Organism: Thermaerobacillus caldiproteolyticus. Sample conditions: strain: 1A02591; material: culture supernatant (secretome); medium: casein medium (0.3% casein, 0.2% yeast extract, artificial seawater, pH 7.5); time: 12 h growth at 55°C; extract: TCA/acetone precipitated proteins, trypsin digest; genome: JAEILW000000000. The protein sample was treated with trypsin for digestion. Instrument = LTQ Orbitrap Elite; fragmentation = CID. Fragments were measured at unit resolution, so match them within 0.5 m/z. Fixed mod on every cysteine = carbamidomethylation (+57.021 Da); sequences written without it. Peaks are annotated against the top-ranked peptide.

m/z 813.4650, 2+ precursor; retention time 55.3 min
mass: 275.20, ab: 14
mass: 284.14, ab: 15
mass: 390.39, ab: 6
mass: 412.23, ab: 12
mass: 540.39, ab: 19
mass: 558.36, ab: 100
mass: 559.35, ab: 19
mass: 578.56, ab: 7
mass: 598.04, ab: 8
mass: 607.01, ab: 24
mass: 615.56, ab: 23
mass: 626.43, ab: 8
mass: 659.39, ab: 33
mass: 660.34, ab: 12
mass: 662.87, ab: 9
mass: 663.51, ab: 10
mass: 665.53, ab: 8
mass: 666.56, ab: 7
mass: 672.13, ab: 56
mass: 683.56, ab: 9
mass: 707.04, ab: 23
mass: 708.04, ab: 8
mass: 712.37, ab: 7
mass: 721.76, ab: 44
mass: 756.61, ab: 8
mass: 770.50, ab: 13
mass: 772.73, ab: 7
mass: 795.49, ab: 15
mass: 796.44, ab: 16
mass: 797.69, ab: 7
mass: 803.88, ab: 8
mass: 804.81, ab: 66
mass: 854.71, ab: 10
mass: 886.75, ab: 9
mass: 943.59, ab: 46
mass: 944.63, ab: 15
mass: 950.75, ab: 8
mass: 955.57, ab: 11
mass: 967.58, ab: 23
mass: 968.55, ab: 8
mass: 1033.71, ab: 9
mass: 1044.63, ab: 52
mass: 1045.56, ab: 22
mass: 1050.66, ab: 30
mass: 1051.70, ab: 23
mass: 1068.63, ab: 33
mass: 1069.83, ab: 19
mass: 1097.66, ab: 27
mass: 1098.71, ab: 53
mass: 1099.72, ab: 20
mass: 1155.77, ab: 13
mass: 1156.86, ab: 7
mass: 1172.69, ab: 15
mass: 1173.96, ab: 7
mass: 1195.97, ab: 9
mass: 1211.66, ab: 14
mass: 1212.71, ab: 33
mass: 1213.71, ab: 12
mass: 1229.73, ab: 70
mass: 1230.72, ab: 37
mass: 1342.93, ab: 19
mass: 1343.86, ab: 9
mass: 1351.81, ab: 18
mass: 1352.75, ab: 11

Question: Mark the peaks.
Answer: 275.20 [y2 +KK], 390.39 [y3 +D], 558.36 [y5 +PA], 659.39 [y6 +T], 943.59 [y9 +GNL], 1044.63 [y10 +T], 1172.69 [y11 +Q], 1229.73 [y12 +G], 615.56 [y12++], 672.13 [y13++ +I], 721.76 [y14++ +V], 284.14 [b3 +IAV], 683.56 [b7], 967.58 [b10 +GNL], 1068.63 [b11 +T], 1351.81 [b14 +PAD], 540.39 [y5-H2O], 1211.66 [y12-H2O], 1212.71 [y12-NH3], 665.53 [b7-H2O], 1050.66 [b11-H2O], 804.81 [parent-H2O++], 559.35 [y5 isotope], 660.34 [y6 isotope], 944.63 [y9 isotope], 968.55 [b10 isotope], 1045.56 [y10 isotope], 1051.70 [b11-H2O isotope], 1069.83 [b11 isotope], 1213.71 [y12-NH3 isotope], 1230.72 [y12 isotope], 1352.75 [b14 isotope]

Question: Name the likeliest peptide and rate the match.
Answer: IAVIGQTGNLTPADKK
How sure: 99%

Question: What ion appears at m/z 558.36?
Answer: Ion: y5. m/z: 558.36. Corresponds to the last 5 residues (PADKK), charge 1+.